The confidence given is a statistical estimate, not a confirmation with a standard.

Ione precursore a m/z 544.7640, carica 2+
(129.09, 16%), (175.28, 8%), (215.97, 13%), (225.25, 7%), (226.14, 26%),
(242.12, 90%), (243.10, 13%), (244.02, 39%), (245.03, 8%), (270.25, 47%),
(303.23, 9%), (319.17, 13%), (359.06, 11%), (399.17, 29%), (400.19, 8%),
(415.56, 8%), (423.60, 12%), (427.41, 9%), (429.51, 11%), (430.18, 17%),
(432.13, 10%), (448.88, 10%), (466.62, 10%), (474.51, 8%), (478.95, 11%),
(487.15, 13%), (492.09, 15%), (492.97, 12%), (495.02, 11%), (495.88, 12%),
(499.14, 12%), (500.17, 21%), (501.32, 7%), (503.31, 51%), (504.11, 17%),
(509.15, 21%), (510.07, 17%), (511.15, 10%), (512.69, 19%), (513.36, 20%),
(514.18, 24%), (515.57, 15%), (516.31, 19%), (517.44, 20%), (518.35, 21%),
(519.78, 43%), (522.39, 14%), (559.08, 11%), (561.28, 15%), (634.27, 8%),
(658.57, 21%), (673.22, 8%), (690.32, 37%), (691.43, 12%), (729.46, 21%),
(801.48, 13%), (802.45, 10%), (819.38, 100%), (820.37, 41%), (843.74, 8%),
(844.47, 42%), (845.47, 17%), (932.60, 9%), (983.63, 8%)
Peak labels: y(6) = 819.38 | a(2) = 242.12 | b(2) = 270.25 | y(6) M+1 = 820.37 | y(5) = 690.32 | b(3) = 399.17 | a(1) = 129.09 | y(4) = 561.28 | y(5) M+1 = 691.43 | y(3) = 432.13 | y(2) = 303.23 | y(7) = 932.60 | b(3) M+1 = 400.19 | y(1) = 175.28 | y(5)-NH3 = 673.22
Ranking:
1) [Carbamidomethyl]-VLEEEEQR (confidence 55%)
2) anything else (confidence 45%)
Observed mass: 1087.513 Da

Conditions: The biological material was derived from Homo sapiens. Sample conditions: strain: 38HK (HPV38 E6/E7-transformed keratinocytes); material: nuclear protein extract; extract: tandem affinity purification (IgG then calmodulin). Proteolysis was carried out with trypsin. Instrument: LTQ Orbitrap Elite, CID. Fragment m/z values are accurate only to about 0.5.